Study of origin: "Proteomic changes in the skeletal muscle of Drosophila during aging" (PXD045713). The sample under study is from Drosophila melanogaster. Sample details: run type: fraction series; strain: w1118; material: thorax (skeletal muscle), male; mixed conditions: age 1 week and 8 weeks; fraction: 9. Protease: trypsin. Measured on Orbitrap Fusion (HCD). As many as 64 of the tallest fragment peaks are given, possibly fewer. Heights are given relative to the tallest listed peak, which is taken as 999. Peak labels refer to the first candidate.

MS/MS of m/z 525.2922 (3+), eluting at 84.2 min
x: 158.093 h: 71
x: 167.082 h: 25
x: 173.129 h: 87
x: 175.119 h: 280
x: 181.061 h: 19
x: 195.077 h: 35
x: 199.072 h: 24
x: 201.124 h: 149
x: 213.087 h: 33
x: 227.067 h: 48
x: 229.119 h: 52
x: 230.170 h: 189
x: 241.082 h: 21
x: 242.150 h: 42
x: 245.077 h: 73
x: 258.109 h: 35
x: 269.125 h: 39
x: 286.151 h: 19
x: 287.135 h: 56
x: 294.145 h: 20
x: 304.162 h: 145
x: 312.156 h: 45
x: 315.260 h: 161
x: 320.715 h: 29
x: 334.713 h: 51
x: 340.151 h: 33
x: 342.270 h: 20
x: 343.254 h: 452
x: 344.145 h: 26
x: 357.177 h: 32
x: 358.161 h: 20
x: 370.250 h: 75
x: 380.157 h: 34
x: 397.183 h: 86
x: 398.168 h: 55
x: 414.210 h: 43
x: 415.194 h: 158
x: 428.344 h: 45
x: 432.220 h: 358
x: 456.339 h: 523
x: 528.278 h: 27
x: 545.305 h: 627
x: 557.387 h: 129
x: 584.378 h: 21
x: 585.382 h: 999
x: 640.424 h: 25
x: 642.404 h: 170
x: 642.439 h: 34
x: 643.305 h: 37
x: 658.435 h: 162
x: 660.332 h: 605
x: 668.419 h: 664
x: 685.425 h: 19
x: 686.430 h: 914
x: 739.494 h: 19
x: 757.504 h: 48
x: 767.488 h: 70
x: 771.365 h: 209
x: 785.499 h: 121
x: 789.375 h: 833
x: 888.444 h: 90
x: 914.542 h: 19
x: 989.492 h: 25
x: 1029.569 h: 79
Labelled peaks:
- y1 +R, 175.12
- y2 +E, 304.16
- y3 +Q, 432.22
- y4 +I, 545.31
- y5 +D, 660.33
- y6 +E, 789.38
- y7 +V, 888.44
- y8 +T, 989.49
- b1 +(+229.16)-I, 343.25
- b2 +L, 456.34
- b3 +E, 585.38
- b4 +T, 686.43
- b5 +V, 785.50
- b6 +E, 914.54
- b7 +D, 1029.57
- y1-NH3, 158.09
- y2-H2O, 286.15
- y2-NH3, 287.14
- y3-H2O, 414.21
- y3-NH3, 415.19
- y4-NH3, 528.28
- y5-NH3, 643.31
- y6-H2O, 771.37
- b4-H2O, 668.42
- b5-H2O, 767.49
- a1, 315.26
- a2, 428.34
- a3, 557.39
- a4, 658.44
- a5, 757.50
- internal TV-CO, 173.13
- internal TV, 201.12
- internal ED-H2O, 227.07
- internal VE, 229.12
- internal IQ, 242.15
- internal ED, 245.08
- internal QE, 258.11
- internal EDI-H2O, 340.15
- internal VED, 344.15
- internal DIQ, 357.18
- internal EDI, 358.16
- whole tag, 230.17
Sequence: (+229.16)-ILETVEDIQER, 99%
PTMs: a TMT 6/10/11-plex tag on the N-terminus; Chemical formula: C65[13C]4H117N16[15N]O24; Calculated monoisotopic mass: 1572.8562 Da; Mass error: -0.9 ppm; Matched intensity: 91%; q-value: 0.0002; Protein match: Spectrin alpha chain (alpha-Spec, P13395)